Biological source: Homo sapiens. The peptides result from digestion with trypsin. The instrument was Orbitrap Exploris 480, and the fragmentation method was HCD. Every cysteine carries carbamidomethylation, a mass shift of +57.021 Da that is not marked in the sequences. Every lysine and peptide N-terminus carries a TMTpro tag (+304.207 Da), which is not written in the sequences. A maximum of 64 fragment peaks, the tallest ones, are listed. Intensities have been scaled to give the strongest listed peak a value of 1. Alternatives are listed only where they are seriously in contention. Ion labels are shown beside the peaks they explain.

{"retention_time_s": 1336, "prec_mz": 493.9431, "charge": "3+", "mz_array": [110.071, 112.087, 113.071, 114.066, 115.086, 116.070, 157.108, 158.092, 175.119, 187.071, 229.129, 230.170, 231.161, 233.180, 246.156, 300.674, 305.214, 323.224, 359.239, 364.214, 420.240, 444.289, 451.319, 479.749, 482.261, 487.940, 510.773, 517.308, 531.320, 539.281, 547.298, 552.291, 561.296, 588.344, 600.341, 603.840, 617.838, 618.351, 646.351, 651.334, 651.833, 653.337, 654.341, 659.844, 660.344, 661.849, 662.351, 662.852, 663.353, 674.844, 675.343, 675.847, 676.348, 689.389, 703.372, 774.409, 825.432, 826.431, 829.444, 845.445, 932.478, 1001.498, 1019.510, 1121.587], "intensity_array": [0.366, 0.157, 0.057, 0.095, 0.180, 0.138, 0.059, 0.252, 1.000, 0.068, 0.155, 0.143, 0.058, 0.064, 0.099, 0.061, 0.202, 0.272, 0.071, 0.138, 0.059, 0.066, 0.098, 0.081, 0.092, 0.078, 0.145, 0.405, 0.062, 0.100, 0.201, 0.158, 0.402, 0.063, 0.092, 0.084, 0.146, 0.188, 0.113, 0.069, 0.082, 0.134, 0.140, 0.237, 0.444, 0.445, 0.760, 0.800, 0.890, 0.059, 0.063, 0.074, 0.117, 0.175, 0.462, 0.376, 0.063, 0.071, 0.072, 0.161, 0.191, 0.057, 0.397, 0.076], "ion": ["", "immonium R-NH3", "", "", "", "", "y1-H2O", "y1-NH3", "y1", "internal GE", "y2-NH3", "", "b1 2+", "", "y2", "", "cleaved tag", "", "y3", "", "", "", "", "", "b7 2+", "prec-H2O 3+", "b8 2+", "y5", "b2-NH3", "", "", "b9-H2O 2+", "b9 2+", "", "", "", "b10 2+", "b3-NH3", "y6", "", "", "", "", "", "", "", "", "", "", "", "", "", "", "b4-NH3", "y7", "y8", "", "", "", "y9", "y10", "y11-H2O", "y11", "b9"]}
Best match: RSSAAGEGTLAR [0.99]
PTMs: only the fixed ones; Theoretical neutral mass: 1478.8126 Da; Error: -3.5 ppm; Matched intensity: 46%; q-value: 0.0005; Observed mass: 1478.807 Da; Order not fixed by the main ion series: none